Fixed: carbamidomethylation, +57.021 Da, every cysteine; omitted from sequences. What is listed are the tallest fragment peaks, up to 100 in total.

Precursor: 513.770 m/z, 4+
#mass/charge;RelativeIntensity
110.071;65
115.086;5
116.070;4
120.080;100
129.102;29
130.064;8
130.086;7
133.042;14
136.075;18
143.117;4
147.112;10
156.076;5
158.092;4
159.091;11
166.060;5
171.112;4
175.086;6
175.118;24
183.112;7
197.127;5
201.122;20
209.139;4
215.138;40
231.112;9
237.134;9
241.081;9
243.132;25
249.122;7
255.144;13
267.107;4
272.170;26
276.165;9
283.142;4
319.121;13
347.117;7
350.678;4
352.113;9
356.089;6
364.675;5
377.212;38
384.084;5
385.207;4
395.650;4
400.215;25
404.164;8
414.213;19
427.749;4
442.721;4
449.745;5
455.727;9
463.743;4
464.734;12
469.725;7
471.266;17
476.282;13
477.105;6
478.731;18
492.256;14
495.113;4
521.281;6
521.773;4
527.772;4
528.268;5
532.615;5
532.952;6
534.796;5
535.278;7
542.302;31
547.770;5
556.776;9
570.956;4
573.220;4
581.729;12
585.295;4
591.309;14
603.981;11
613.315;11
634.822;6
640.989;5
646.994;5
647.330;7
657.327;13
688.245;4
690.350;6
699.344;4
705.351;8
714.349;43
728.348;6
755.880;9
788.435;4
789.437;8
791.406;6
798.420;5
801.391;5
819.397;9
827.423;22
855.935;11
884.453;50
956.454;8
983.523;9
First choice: IEVDGRVYHVGLGDAAQPR
Confidence: 0.99
Theoretical neutral mass: 2051.0548 Da
Cleavages seen: 14 of 18
Residues the ladder does not order: G5-V7, Y8-H9, A16-Q17
Peak annotations: 110.07 is immonium H, 136.08 is immonium Y, 143.12 is internal-GL-CO, 158.09 is y1-NH3, 171.11 is internal-GL, 175.12 is y1, 209.14 is internal-HV-CO, 215.14 is a2, 237.13 is internal-HV, 243.13 is b2, 255.14 is y2-NH3, 272.17 is y2, 385.21 is b7++, 471.27 is y4, 532.62 is y15+++, 532.95 is y15+++ iso1, 535.28 is b9++, 542.30 is y5, 570.96 is y16+++, 603.98 is y17+++, 613.32 is b11++, 646.99 is y18+++, 647.33 is y18+++ iso1, 657.33 is y6, 714.35 is y7, 755.88 is b14++, 791.41 is b15++, 798.42 is y15++, 827.42 is y8, 855.94 is y16++, 884.45 is y9, 983.52 is y10

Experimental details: Origin (species): Homo sapiens. Sample details: material: urine; clinical group: healthy; extract: protein fraction (ultrafiltration retentate, digested); fraction: fraction 7-9; method: LC-MS/MS, Q Exactive. Ion dissociation was performed by HCD.